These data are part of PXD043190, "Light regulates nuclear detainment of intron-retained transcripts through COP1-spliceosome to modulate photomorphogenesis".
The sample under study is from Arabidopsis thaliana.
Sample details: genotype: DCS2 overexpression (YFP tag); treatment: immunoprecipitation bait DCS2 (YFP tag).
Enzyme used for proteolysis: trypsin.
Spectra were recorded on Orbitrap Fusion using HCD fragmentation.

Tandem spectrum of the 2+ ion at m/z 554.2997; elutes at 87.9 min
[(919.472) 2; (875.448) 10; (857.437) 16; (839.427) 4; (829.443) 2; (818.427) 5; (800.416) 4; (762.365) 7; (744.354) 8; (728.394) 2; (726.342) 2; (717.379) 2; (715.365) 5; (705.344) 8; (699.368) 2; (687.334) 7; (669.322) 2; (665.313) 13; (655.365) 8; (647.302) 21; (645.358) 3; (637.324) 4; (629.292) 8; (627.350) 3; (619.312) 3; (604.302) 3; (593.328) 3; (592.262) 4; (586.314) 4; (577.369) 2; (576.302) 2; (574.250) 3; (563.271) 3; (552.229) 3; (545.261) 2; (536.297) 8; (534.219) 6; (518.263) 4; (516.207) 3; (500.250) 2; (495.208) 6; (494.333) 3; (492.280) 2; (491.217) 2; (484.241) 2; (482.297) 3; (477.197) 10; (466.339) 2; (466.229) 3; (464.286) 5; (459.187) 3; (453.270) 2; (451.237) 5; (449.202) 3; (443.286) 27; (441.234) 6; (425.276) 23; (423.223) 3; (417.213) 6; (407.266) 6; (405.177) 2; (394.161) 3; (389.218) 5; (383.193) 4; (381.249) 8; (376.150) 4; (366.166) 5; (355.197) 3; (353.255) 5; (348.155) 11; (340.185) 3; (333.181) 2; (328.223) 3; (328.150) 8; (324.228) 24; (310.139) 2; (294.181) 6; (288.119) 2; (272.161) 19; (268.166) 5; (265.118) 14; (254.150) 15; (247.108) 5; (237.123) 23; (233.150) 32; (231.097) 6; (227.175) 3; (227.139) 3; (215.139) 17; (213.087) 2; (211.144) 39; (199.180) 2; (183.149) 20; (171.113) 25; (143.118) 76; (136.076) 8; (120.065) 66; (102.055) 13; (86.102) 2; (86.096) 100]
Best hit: GITYTEPLLT (confidence 99%)
Calculated mass: 1106.5859 Da
Precursor mass error: -1.0 ppm
Intensity explained: 78%
Bonds covered: 6 of 9
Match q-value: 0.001
Protein: DEAD-box ATP-dependent RNA helicase 35 (RH35, Q9LU46)
Protein's organism: Arabidopsis thaliana
Termini: one end was not made by the enzyme
What each peak is:
120.065: y1 +T
233.150: y2 +L
443.286: y4 +PL
171.113: b2 +GI
272.161: b3 +T
665.313: b6 +YTE
762.365: b7 +P
875.448: b8 +L
102.055: y1-H2O
215.139: y2-H2O
328.223: y3-H2O
425.276: y4-H2O
655.365: y6-H2O
818.427: y7-H2O
919.472: y8-H2O
254.150: b3-H2O
417.213: b4-H2O
518.263: b5-H2O
647.302: b6-H2O
744.354: b7-H2O
857.437: b8-H2O
143.118: a2
183.149: internal PL-CO
199.180: internal LL-CO
211.144: internal PL
213.087: internal TE-H2O
227.175: internal LL
231.097: internal TE
237.123: internal TY-CO
247.108: internal TY-H2O
265.118: internal TY
310.139: internal TEP-H2O
324.228: internal PLL
328.150: internal TEP
340.185: internal EPL
348.155: internal TYT-H2O
366.166: internal TYT
376.150: internal YTE-H2O
394.161: internal YTE
441.234: internal TEPL
453.270: internal EPLL
491.217: internal YTEP
495.208: internal TYTE
86.096: imm L/I
136.076: imm Y